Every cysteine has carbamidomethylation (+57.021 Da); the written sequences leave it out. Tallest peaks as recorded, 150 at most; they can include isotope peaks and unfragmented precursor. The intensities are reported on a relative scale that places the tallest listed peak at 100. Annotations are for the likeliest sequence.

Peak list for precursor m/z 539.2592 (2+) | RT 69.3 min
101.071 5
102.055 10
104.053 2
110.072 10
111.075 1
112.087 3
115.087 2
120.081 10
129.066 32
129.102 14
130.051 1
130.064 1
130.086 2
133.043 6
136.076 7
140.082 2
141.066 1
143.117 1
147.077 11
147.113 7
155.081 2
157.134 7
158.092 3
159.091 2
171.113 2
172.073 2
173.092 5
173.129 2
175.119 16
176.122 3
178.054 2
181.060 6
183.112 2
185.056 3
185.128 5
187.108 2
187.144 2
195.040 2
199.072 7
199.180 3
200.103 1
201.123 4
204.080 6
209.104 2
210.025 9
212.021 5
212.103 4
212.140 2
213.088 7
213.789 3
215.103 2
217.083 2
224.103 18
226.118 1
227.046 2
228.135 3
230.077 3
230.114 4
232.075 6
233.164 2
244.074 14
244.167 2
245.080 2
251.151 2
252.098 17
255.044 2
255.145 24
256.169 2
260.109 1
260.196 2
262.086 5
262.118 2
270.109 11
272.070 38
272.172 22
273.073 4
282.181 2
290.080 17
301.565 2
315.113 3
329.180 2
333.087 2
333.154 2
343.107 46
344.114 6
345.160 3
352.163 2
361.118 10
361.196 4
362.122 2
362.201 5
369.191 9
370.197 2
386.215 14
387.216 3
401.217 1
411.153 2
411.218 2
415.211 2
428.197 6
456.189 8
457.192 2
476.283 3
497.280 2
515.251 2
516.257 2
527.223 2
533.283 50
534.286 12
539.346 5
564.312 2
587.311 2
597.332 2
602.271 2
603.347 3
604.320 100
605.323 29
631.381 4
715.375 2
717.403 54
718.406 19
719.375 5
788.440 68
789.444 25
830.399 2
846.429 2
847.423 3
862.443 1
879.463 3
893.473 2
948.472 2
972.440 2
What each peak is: 175.119 y1, 272.172 y2, 386.215 y3, 533.283 y4, 604.320 y5, 717.403 y6, 788.440 y7, 948.472 y8, 290.080 b2, 361.118 b3, 158.092 y1-NH3, 255.145 y2-NH3, 369.191 y3-NH3, 516.257 y4-NH3, 272.070 b2-H2O, 343.107 b3-H2O, 456.189 b4-H2O, 527.223 b5-H2O, 102.055 a1, 262.086 a2, 157.134 AL-CO internal, 185.128 AL internal, 204.080 CA-CO internal, 212.103 NP internal, 232.075 CA internal, 262.118 FN internal, 333.154 AFN internal, 345.160 CAL internal, 112.087 Imm-R-NH3, 120.081 Imm-F, 133.043 Imm-C(cam), 176.122 y1 iso1, 273.073 b2-H2O iso1, 362.122 b3 iso1, 370.197 y3-NH3 iso1, 387.216 y3 iso1, 457.192 b4-H2O iso1, 534.286 y4 iso1, 605.323 y5 iso1, 718.406 y6 iso1, 789.444 y7 iso1
Ranking:
#1 ECALAFNPR, secure, 99%
Chemical formula: C46H72N14O14S
Calculated mass: 1076.5073 Da
Mass error: -3.2 ppm
Bonds covered: 8 of 8
From protein: Galectin (DPMN_096048, A0A9D4L801)
Position in protein: 70-78
Specificity: one end was not made by the enzyme

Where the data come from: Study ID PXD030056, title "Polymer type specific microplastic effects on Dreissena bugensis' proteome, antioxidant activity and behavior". The analysed material came from Dreissena rostriformis bugensis. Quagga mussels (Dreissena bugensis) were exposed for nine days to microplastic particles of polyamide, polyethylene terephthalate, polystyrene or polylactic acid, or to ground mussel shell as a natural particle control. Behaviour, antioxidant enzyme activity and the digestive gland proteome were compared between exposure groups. The sample: material: digestive gland. Proteolysis was carried out with trypsin. Data acquired on Q Exactive HF-X.